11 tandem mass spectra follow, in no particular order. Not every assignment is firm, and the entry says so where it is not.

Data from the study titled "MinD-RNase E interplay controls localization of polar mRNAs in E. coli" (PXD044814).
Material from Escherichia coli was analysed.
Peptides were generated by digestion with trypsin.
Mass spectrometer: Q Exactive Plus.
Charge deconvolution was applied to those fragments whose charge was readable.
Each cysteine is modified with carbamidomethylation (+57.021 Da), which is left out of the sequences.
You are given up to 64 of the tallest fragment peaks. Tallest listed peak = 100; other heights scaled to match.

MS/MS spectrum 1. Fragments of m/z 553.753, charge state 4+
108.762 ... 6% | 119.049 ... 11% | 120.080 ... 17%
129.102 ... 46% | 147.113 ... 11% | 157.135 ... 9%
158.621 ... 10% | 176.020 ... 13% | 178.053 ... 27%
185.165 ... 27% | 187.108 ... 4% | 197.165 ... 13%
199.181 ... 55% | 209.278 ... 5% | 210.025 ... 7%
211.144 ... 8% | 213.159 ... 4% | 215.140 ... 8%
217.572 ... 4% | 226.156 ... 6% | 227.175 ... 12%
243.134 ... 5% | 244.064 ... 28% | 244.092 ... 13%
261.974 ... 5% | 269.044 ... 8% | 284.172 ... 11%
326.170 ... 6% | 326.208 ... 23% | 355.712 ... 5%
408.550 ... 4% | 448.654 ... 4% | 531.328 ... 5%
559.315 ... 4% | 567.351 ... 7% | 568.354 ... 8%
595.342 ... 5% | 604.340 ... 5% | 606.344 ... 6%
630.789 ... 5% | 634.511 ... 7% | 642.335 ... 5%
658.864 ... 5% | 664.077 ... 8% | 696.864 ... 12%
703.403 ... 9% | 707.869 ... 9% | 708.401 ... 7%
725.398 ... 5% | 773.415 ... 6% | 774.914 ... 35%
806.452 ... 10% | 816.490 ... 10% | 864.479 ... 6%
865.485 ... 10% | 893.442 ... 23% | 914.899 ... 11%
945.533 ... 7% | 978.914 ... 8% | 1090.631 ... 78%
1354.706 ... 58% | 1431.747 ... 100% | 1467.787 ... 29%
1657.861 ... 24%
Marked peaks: none
Interpretation: unknown

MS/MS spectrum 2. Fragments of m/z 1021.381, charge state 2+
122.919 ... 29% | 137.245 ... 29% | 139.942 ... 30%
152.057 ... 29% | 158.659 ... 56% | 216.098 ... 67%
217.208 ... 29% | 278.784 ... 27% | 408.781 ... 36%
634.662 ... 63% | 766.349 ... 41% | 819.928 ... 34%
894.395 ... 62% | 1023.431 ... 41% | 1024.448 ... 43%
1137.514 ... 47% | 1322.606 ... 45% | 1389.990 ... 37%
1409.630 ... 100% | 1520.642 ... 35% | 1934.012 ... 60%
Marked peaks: none
Interpretation: unknown

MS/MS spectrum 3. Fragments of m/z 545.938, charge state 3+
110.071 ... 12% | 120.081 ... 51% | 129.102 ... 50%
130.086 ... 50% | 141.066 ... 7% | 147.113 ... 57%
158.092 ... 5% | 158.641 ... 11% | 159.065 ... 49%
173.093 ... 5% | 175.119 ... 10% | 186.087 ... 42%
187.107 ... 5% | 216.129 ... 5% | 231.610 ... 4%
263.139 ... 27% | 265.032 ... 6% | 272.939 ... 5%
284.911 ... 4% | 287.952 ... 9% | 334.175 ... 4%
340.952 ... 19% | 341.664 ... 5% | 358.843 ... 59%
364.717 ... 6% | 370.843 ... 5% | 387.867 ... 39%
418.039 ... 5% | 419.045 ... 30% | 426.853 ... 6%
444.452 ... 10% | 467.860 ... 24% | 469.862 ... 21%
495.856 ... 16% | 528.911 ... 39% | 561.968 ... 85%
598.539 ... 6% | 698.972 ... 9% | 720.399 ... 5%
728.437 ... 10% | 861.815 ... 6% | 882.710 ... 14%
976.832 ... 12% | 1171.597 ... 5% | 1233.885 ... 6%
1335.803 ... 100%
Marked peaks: none
Interpretation: unassigned

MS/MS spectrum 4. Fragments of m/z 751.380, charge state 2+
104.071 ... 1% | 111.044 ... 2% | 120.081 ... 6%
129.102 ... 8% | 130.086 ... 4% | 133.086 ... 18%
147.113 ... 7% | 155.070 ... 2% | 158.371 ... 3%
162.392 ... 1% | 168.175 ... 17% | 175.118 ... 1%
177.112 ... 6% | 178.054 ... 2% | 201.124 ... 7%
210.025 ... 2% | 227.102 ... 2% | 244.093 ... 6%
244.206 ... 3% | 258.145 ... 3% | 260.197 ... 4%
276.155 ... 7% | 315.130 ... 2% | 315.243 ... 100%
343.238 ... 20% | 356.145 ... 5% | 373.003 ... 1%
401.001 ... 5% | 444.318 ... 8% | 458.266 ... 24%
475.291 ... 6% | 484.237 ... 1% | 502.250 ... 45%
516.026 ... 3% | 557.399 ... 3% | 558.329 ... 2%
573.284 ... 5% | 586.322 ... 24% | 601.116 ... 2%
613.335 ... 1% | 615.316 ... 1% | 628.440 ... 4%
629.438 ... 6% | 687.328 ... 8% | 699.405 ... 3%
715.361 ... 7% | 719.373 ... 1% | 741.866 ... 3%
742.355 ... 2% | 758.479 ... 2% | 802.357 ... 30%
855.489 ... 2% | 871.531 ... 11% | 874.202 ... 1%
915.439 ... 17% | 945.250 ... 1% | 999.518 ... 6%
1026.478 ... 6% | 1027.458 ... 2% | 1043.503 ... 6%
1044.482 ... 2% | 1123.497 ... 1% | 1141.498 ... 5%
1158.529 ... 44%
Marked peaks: none
Interpretation: no peptide assigned

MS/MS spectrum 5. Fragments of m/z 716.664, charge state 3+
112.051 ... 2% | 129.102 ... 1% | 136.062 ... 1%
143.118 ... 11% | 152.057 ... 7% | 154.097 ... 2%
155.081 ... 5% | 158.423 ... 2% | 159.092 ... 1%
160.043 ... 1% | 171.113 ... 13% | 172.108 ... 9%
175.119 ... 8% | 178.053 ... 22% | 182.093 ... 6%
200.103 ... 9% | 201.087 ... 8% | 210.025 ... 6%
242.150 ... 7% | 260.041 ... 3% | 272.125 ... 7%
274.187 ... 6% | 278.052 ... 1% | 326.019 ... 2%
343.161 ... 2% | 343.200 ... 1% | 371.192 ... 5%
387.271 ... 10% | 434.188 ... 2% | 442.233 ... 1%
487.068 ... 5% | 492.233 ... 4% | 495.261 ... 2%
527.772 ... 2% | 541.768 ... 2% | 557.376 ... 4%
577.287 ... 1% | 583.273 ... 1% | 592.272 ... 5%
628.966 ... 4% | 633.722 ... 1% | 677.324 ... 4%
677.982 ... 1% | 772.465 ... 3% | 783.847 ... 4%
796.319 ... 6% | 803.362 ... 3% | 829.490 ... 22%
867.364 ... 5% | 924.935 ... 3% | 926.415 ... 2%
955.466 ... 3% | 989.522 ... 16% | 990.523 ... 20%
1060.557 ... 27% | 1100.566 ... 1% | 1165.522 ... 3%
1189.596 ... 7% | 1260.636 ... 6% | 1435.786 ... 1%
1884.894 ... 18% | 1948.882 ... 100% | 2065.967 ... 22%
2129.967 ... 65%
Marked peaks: none
Interpretation: unassigned

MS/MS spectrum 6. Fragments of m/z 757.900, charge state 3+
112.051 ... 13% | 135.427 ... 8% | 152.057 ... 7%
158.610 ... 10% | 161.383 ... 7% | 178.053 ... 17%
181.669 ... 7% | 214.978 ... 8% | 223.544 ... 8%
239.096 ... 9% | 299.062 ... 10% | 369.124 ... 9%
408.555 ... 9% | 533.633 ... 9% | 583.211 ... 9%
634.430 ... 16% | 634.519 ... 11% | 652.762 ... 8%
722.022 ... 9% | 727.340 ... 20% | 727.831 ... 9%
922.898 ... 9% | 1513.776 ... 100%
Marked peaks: none
Interpretation: unassigned

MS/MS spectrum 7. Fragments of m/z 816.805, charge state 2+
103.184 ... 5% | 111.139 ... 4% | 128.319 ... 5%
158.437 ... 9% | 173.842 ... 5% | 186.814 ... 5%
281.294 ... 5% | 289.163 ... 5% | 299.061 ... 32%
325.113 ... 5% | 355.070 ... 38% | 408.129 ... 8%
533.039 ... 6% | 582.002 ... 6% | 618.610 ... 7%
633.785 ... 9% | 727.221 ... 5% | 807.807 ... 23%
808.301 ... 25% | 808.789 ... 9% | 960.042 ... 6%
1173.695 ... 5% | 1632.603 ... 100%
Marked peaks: none
Interpretation: no peptide assigned

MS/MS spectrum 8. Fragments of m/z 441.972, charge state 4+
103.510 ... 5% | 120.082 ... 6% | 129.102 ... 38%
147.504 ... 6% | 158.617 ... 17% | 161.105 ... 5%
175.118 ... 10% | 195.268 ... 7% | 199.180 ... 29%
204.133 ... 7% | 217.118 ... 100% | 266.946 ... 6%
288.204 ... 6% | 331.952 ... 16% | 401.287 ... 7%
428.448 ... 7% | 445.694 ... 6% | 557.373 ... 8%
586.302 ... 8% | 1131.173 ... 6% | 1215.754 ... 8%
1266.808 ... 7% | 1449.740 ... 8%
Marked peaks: none
Interpretation: unassigned

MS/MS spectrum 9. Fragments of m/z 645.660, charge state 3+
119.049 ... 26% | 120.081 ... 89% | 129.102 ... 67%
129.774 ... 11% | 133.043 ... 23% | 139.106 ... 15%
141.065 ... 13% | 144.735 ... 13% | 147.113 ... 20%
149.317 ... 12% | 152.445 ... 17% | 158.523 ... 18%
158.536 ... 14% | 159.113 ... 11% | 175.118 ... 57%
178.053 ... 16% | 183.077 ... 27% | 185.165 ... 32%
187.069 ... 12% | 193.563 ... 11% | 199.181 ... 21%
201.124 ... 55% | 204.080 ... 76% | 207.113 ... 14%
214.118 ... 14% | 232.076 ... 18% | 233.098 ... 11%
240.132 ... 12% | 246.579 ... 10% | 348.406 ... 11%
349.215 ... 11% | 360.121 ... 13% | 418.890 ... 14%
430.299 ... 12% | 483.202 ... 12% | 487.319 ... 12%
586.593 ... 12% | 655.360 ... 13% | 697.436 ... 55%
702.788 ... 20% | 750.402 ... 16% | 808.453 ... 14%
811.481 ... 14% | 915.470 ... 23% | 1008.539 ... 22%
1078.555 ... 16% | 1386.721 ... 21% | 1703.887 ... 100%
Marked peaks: y1 +K at 147.11, y3++ +GL at 159.11, y4 +L at 430.30, y14++ at 750.40, y16 +GF at 1703.89, b2 +CA at 232.08, y1-H2O at 129.10, a1 at 133.04, a2 at 204.08, immonium F at 120.08
Interpretation: CAGFNNVDLDAAKELGLK, 0.65

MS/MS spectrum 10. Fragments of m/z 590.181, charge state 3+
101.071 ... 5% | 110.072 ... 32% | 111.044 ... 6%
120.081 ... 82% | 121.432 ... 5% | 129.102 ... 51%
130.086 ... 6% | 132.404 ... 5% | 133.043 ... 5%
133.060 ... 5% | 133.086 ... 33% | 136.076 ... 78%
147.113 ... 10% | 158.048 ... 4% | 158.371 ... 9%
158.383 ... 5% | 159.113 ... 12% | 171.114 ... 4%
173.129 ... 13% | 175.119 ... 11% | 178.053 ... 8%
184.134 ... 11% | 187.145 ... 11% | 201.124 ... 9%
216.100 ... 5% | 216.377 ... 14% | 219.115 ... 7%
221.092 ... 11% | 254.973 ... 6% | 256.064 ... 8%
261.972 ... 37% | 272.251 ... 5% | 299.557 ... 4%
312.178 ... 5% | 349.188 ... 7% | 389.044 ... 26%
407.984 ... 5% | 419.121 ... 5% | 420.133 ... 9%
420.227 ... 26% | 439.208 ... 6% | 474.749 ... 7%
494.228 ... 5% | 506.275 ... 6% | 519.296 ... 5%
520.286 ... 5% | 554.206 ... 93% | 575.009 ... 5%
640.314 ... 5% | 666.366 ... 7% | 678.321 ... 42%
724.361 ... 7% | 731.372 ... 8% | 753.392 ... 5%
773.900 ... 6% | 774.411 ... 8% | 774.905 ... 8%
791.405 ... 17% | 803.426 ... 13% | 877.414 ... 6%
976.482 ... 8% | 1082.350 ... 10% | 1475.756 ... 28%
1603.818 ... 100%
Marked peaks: none
Interpretation: no peptide assigned

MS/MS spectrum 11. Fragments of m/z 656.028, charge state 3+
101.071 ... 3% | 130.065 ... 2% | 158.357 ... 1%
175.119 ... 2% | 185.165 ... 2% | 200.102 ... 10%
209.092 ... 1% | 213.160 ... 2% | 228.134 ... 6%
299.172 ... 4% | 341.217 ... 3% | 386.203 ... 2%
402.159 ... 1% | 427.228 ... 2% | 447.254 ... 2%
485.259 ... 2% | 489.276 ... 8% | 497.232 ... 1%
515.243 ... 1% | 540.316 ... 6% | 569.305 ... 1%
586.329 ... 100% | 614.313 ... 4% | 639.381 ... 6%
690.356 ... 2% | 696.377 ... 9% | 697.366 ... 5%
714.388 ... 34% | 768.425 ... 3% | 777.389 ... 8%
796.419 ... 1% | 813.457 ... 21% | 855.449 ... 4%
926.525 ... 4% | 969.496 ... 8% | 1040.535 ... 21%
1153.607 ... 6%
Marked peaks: none
Interpretation: unidentified